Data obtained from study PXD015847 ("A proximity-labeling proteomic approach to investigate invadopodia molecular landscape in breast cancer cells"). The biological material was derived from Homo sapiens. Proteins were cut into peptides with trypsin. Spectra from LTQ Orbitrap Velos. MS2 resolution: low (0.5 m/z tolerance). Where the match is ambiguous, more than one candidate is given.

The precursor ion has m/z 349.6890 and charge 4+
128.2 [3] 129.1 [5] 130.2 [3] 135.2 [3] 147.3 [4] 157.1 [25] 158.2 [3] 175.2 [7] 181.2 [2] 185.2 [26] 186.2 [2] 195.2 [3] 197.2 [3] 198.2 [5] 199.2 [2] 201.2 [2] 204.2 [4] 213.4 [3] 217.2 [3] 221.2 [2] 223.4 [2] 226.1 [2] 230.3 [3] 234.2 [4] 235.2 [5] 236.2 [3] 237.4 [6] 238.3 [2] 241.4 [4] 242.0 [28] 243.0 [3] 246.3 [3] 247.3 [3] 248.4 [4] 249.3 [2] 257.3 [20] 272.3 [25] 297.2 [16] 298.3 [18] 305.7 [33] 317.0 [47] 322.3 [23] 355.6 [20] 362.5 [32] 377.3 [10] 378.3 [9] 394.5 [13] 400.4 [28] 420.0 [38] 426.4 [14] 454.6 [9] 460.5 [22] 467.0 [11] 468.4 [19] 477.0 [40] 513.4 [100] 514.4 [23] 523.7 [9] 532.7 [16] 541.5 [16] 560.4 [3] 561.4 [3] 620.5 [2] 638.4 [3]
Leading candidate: unidentified
Neutral mass: 1394.727 Da